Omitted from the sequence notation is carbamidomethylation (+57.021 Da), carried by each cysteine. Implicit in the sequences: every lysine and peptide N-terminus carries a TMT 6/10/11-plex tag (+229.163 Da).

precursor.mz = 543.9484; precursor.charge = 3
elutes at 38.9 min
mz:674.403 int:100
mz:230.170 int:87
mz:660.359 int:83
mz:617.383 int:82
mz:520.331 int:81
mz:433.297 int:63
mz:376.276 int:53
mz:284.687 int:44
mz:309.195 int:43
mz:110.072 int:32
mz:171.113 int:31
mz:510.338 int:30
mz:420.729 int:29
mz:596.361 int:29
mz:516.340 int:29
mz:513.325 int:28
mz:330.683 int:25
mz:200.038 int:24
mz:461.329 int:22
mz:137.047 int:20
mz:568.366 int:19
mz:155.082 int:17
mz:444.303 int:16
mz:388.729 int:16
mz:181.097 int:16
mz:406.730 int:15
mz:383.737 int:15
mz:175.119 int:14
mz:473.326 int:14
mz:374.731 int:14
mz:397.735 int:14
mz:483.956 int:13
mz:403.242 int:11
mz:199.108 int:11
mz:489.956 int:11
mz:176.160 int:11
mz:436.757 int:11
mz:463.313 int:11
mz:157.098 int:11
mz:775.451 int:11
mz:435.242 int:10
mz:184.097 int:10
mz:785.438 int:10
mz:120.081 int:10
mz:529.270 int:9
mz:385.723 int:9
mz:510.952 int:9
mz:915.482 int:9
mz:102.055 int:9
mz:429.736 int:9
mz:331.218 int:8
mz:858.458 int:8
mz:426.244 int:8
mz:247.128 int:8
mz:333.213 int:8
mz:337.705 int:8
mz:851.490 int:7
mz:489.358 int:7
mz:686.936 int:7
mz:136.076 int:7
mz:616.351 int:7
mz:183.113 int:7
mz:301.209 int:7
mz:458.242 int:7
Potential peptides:
1. TLS[+79.9663]M[+15.9949]PTGPSGK | almost certain, 99%
Mods: phosphorylation on S3 and oxidation on M4; Elemental formula: C61[13C]8H119N14[15N]2O24PS; Calculated mass: 1628.8251 Da; Explained intensity: 54%; Protein match: Guanine nucleotide exchange factor subunit RIC1 (Ric1, Q69ZJ7); Position in protein: 1034-1044; Precursor neutral mass: 1628.823 Da; Residues the ladder does not order: S3-M4
Assignments:
mz:674.403 int:100 y5
mz:230.170 int:87 whole tag
mz:660.359 int:83 b4-H3PO4
mz:617.383 int:82 y4
mz:520.331 int:81 y3
mz:433.297 int:63 y2
mz:376.276 int:53 y1
mz:284.687 int:44 unassigned
mz:309.195 int:43 y4^2+
mz:110.072 int:32 unassigned
mz:171.113 int:31 internal PT-CO
mz:510.338 int:30 unassigned
mz:420.729 int:29 unassigned
mz:596.361 int:29 unassigned
mz:516.340 int:29 unassigned
mz:513.325 int:28 b3-H3PO4
mz:330.683 int:25 unassigned
mz:200.038 int:24 unassigned
mz:461.329 int:22 unassigned
mz:137.047 int:20 unassigned
mz:568.366 int:19 unassigned
mz:155.082 int:17 internal GP
mz:444.303 int:16 b2
mz:388.729 int:16 unassigned
mz:181.097 int:16 internal PT-H2O
mz:406.730 int:15 unassigned
mz:383.737 int:15 unassigned
mz:175.119 int:14 unassigned
mz:473.326 int:14 unassigned
mz:374.731 int:14 unassigned
mz:397.735 int:14 unassigned
mz:483.956 int:13 unassigned
mz:403.242 int:11 unassigned
mz:199.108 int:11 internal PT
mz:489.956 int:11 unassigned
mz:176.160 int:11 unassigned
mz:436.757 int:11 y7^2+
mz:463.313 int:11 unassigned
mz:157.098 int:11 unassigned
mz:775.451 int:11 y6
mz:435.242 int:10 unassigned
mz:184.097 int:10 unassigned
mz:785.438 int:10 unassigned
mz:120.081 int:10 unassigned
mz:529.270 int:9 unassigned
mz:385.723 int:9 unassigned
mz:510.952 int:9 unassigned
mz:915.482 int:9 b7-H3PO4
mz:102.055 int:9 unassigned
mz:429.736 int:9 unassigned
mz:331.218 int:8 b1
mz:858.458 int:8 b6-H3PO4
mz:426.244 int:8 unassigned
mz:247.128 int:8 unassigned
mz:333.213 int:8 unassigned
mz:337.705 int:8 y5^2+
mz:851.490 int:7 unassigned
mz:489.358 int:7 unassigned
mz:686.936 int:7 unassigned
mz:136.076 int:7 unassigned
mz:616.351 int:7 unassigned
mz:183.113 int:7 unassigned
mz:301.209 int:7 unassigned
mz:458.242 int:7 unassigned

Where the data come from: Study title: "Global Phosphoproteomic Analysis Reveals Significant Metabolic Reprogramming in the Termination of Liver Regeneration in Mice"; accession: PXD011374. The sample was prepared from Mus musculus. Liver lysed in 8 M urea, reduced, alkylated and trypsin-digested. Peptides TMT-labelled and pooled, fractionated by high-pH reverse-phase HPLC into 12 fractions, IMAC phosphopeptide enrichment, then LC-MS/MS on a Q Exactive Plus. Sample conditions: material: liver; extract: phosphopeptides (IMAC enrichment). Protein digestion was performed with trypsin. Mass spectrometer Q Exactive Plus, fragmentation HCD.